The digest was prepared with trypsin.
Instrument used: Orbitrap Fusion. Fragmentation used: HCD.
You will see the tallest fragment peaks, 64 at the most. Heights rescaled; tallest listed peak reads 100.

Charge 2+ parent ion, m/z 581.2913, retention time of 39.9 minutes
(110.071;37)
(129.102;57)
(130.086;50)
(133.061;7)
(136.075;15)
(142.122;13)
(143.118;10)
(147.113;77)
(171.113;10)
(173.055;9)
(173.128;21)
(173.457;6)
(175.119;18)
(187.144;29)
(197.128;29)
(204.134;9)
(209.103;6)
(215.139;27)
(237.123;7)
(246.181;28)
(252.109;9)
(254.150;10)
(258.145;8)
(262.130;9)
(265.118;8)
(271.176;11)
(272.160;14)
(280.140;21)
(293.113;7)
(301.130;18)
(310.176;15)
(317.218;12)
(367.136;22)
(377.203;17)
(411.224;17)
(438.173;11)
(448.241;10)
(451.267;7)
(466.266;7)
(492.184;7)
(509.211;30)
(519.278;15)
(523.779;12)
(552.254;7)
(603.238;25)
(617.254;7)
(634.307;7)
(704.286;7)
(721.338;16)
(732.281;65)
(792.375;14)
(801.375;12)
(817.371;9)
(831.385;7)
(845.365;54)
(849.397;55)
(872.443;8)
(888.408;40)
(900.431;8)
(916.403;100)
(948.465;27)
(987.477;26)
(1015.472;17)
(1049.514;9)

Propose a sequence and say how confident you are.
DDRTDELAVK
Match probability: 99%
Lower-ranked matches: -

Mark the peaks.
129.102 y1-H2O; 130.086 y1-NH3; 147.113 y1; 246.181 y2; 317.218 y3; 466.266 y8++; 523.779 y9++; 603.238 b5; 704.286 a6; 732.281 b6; 817.371 a7; 845.365 b7; 888.408 a8; 916.403 b8; 987.477 a9; 1015.472 b9

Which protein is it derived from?
Formate acetyltransferase (pflB, D5RDZ7), residues 559 to 568.

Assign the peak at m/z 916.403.
Peak m/z 916.403 -> b8: the first 8 residues (DDRTDELA), charge 1+.

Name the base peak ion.
The identity of the m/z 916.403 peak is b8: the first 8 residues (DDRTDELA), charge 1+.